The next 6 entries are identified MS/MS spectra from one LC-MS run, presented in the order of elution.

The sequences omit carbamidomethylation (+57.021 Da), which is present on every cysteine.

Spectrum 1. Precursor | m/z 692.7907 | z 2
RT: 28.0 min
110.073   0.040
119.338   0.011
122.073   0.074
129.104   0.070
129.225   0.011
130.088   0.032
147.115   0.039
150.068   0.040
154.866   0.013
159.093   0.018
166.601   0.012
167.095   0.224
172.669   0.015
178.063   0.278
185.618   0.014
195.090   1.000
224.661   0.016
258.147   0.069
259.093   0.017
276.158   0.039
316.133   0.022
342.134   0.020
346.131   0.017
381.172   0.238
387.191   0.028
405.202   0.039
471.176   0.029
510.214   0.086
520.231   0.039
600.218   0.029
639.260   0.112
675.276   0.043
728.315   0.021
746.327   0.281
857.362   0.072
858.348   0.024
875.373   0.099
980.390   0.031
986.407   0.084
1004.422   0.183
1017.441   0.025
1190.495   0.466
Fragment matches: 110.073 (H immonium); 129.104 (y1-H2O); 130.088 (y1-NH3); 147.115 (y1); 159.093 (W immonium); 167.095 (a2); 195.090 (b2); 258.147 (y2-H2O); 259.093 (internal EE); 276.158 (y2); 316.133 (y5-H2O(2+)); 342.134 (internal PED); 381.172 (b3); 387.191 (y3-H2O); 405.202 (y3); 471.176 (internal EPED); 510.214 (b4); 520.231 (y4); 600.218 (internal PEDEE); 639.260 (b5); 728.315 (y6-H2O); 746.327 (y6); 857.362 (y7-H2O); 858.348 (y7-NH3); 875.373 (y7); 980.390 (b8); 986.407 (y8-H2O); 1004.422 (y8); 1190.495 (y9)
Putative peptide: GHWEEPEDEEK
ID confidence: 99%
Runners-up: none close
Molecular formula: C59H81N15O24
Mass error: +6.5 ppm
Share of listed intensity explained: 86%
Source protein: Interleukin-17 receptor C (IL17RC, Q8NAC3)
Precursor neutral mass: 1383.567 Da
Order not shown by the fragments: G1-H2, P6-E7

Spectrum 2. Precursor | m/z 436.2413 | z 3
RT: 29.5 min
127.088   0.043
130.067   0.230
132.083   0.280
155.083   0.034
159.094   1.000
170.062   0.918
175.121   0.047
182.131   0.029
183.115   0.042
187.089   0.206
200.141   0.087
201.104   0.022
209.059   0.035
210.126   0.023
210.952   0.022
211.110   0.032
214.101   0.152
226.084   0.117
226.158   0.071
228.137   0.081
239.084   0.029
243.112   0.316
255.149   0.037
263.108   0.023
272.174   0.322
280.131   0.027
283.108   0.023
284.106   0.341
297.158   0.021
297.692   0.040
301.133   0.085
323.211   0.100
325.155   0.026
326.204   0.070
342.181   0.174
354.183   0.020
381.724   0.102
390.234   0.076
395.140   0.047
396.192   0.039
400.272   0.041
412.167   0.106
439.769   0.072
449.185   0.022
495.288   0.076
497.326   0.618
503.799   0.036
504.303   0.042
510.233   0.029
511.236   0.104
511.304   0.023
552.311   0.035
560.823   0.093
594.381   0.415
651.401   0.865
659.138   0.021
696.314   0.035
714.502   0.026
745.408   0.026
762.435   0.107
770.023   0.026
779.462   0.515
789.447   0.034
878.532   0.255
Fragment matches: 127.088 (internal GP-CO); 155.083 (internal GP); 159.094 (W immonium); 175.121 (y1); 200.141 (internal QV-CO); 226.158 (internal PK); 228.137 (internal QV); 243.112 (internal NQ); 255.149 (y2-NH3); 272.174 (y2); 284.106 (b2-NH3); 297.692 (y5(2+)); 301.133 (b2); 323.211 (internal PPK); 326.204 (y6(2+)); 342.181 (internal NQV); 381.724 (y7-NH3(2+)); 390.234 (y7(2+)); 400.272 (y3); 412.167 (b3-NH3); 439.769 (y8(2+)); 495.288 (y9-NH3(2+)); 497.326 (y4); 503.799 (y9(2+)); 504.303 (y9(2+) M+1); 511.236 (b4-NH3); 552.311 (y10-NH3(2+)); 560.823 (y10(2+)); 594.381 (y5); 651.401 (y6); 696.314 (b6-NH3); 762.435 (y7-NH3); 779.462 (y7); 878.532 (y8)
Putative peptide: WNQVQGPPKPR
ID confidence: 99%
Runners-up: none close
Molecular formula: C59H91N19O15
Mass error: +6.0 ppm
Share of listed intensity explained: 71%
Source protein: Interleukin-17 receptor C (IL17RC, Q8NAC3)
Precursor neutral mass: 1305.702 Da
Order not shown by the fragments: none

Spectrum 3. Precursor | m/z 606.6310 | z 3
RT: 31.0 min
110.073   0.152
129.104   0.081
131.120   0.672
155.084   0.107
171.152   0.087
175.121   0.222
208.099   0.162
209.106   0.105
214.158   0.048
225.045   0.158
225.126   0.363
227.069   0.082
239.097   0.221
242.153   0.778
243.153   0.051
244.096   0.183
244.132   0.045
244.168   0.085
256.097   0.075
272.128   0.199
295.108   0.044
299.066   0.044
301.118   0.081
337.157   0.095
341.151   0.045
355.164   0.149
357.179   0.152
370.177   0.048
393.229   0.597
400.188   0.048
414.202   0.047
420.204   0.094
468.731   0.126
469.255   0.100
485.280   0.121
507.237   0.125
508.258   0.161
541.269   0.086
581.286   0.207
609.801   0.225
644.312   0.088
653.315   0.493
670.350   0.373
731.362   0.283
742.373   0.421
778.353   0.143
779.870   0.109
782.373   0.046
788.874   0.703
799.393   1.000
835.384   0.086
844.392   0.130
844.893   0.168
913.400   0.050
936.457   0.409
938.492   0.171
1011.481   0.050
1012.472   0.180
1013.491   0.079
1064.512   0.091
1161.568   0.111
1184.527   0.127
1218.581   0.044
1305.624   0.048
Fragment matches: 110.073 (H immonium); 155.084 (internal GP); 175.121 (y1); 209.106 (internal AH); 214.158 (a2); 225.126 (b2-NH3); 242.153 (b2); 244.096 (internal QD); 244.132 (internal GVS); 272.128 (internal DGV); 301.118 (internal QDG); 357.179 (b3); 393.229 (y3); 400.188 (internal QDGV); 414.202 (b4); 420.204 (internal PGAHG); 468.731 (y8(2+)); 508.258 (y4); 581.286 (y11(2+)); 609.801 (y12(2+)); 644.312 (y13-H2O(2+)); 653.315 (y13(2+)); 731.362 (y15(2+)); 742.373 (y6); 779.870 (y16-H2O(2+)); 782.373 (y7-NH3); 788.874 (y16(2+)); 799.393 (y7); 844.392 (y17-NH3(2+)); 844.893 (y17-NH3(2+) M+1); 936.457 (y8); 1064.512 (y10); 1161.568 (y11); 1218.581 (y12); 1305.624 (y13)
Putative peptide: LQDGVSGPGAHGPHDAFR
ID confidence: 99%
Runners-up: none close
Molecular formula: C78H116N26O25
Mass error: +5.9 ppm
Share of listed intensity explained: 68%
Source protein: Interleukin-17 receptor C (IL17RC, Q8NAC3)
Precursor neutral mass: 1816.871 Da
Order not shown by the fragments: L1-Q2, G9-A10, P13-H14, A16-F17

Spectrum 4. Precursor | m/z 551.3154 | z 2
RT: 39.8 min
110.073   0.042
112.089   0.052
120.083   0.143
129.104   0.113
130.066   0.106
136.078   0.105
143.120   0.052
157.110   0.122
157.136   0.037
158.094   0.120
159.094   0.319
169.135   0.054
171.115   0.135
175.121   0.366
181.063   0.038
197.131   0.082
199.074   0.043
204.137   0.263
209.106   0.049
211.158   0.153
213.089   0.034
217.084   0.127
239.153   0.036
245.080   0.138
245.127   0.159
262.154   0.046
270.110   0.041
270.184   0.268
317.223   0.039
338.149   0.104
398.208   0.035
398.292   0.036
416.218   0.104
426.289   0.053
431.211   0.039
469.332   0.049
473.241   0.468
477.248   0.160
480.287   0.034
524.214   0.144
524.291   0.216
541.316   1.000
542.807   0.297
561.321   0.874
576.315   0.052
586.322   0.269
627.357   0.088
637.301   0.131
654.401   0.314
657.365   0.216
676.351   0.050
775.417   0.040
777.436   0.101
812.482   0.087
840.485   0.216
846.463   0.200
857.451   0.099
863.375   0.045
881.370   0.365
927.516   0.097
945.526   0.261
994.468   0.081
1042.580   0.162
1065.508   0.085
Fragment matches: 112.089 (R-NH3 immonium); 143.120 (internal VA-CO); 157.110 (y1-H2O); 158.094 (y1-NH3); 159.094 (W immonium); 171.115 (internal VA); 175.121 (y1); 239.153 (b2-NH3); 245.127 (y2-NH3); 262.154 (y2); 270.184 (internal VAV); 398.292 (a4); 426.289 (b4); 431.211 (y3-NH3); 524.291 (b5-NH3); 541.316 (b5); 542.807 (precursor-NH3(2+)); 561.321 (y4); 654.401 (b6); 676.351 (y5); 775.417 (y6); 840.485 (b7); 846.463 (y7); 927.516 (b8); 945.526 (y8)
Putative peptide: RVAVDLWSR
ID confidence: 99%
Runners-up: none close
Molecular formula: C49H80N16O13
Mass error: +6.5 ppm
Share of listed intensity explained: 54%
Source protein: Interleukin-17 receptor C (IL17RC, Q8NAC3)
Precursor neutral mass: 1100.616 Da
Order not shown by the fragments: none

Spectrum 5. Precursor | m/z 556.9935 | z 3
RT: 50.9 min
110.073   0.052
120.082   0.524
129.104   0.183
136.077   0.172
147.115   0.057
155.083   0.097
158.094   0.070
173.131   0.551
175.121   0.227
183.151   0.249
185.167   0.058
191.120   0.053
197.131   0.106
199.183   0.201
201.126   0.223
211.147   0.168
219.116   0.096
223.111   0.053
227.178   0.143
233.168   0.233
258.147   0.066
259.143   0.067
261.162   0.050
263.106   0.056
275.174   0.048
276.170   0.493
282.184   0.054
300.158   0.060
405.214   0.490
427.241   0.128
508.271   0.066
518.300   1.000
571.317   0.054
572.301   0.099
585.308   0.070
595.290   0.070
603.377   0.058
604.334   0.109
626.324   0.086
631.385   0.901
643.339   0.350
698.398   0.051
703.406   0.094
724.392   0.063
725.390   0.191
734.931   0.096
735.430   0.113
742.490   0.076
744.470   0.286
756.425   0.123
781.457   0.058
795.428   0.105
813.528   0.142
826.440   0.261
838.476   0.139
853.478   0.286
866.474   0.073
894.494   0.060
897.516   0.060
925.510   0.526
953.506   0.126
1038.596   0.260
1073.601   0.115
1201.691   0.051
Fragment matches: 155.083 (internal GP); 158.094 (y1-NH3); 173.131 (a2); 175.121 (y1); 183.151 (internal PL-CO); 199.183 (internal LL-CO); 201.126 (b2); 211.147 (internal PL); 227.178 (internal LL); 258.147 (b3); 259.143 (y2-NH3); 276.170 (y2); 405.214 (y3); 518.300 (y4); 631.385 (y5); 734.931 (y13(2+)); 735.430 (y13(2+) M+1); 744.470 (y6); 826.440 (b8); 897.516 (a9); 925.510 (b9); 1038.596 (b10); 1073.601 (y9); 1201.691 (y10)
Putative peptide: SLGPLKDDVLLLETR
ID confidence: 99%
Runners-up: none close
Molecular formula: C74H129N19O24
Mass error: +7.7 ppm
Share of listed intensity explained: 60%
Source protein: Interleukin-17 receptor C (IL17RC, Q8NAC3)
Precursor neutral mass: 1667.959 Da
Order not shown by the fragments: S1-L2, P4-L5

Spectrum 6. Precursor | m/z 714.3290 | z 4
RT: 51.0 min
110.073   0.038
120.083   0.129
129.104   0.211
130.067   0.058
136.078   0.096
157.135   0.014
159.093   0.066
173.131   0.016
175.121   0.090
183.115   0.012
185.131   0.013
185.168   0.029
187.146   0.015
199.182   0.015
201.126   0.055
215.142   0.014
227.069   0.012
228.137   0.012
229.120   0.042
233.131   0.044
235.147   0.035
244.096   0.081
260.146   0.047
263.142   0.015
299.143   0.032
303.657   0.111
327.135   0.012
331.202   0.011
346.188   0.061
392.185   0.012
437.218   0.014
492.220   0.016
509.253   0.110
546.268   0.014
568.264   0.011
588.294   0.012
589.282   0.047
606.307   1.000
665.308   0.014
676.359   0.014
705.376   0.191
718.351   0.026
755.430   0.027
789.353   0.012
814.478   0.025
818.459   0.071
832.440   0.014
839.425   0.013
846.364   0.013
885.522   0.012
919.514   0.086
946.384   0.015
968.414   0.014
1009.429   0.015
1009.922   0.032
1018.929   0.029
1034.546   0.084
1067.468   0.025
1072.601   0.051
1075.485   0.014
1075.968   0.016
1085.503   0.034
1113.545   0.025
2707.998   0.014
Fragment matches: 110.073 (H immonium); 120.083 (F immonium); 136.078 (Y immonium); 159.093 (W immonium); 175.121 (y1); 187.146 (internal TL-CO); 215.142 (internal TL); 244.096 (internal QD); 303.657 (y5(2+)); 346.188 (y3); 437.218 (internal PTHT); 509.253 (y4); 589.282 (y5-NH3); 606.307 (y5); 705.376 (y6); 818.459 (y7); 919.514 (y8); 968.414 (b15(2+)); 1009.922 (b16-H2O(2+)); 1018.929 (b16(2+)); 1034.546 (y9); 1075.485 (b17(2+)); 1085.503 (b9)
Putative peptide: KPTHTM(+15.99)VNCWFCNQDTLVPYGNR
ID confidence: 90%
Runners-up: none close
Molecular formula: C123H184N36O37S3
Mass error: +2.9 ppm
Share of listed intensity explained: 69%
Source protein: Transmembrane protein 201 (TMEM201, Q5SNT2)
Precursor neutral mass: 2853.287 Da
Order not shown by the fragments: K1-C9, W10-Q14, G21-N22

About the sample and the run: Sample origin: Homo sapiens. For these spectra the fragmentation method was HCD.